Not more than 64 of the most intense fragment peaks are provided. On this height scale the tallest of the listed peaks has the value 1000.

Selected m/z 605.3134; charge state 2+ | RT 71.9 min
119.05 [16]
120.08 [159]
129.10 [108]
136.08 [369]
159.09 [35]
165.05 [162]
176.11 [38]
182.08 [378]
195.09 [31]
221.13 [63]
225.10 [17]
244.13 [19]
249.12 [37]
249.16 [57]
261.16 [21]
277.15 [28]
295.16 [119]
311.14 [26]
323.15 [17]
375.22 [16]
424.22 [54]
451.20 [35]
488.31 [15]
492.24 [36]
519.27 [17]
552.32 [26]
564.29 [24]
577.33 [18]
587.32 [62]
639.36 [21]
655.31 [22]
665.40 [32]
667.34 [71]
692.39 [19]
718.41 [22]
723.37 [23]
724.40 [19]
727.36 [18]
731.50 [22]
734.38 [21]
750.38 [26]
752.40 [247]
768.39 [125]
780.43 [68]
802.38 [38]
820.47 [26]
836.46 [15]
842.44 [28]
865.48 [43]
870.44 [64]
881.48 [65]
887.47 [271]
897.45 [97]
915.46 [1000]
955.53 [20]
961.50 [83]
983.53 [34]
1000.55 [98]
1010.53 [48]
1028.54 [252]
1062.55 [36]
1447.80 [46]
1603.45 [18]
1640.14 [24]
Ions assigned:
182.08  y1 +Y
295.16  y2 +I
961.50  y7
1062.55  y8 +T
249.12  b2 +FT
492.24  b4 +DK
752.40  b6 +LF
915.46  b7 +Y
1028.54  b8 +I
277.15  y2-H2O
587.32  b5-H2O
734.38  b6-H2O
897.45  b7-H2O
1010.53  b8-H2O
221.13  a2
724.40  a6
887.47  a7
1000.55  a8
244.13  int. DK
261.16  int. LF
311.14  int. FY
424.22  int. LFY
552.32  int. KLFY
120.08  imm F
136.08  imm Y
Candidate: FTDKLFYIY
Estimated confidence: very high
Other contenders: none
Modified residues: none
Elemental formula: C62H84N10O15
Mass error: +0.4 ppm
Intensity explained: 70%
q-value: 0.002
Taxon: Homo sapiens
Precursor neutral mass: 1208.612 Da

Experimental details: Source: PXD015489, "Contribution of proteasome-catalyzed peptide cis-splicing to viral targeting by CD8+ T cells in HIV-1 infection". The specimen is from Homo sapiens. The sample: strain: C8166; material: T cell line cells; treatment: uninfected; extract: HLA class I-bound peptides (W6/32 immunoprecipitation). The peptides were not produced by a protease digestion step. Which instrument? Orbitrap Fusion Lumos.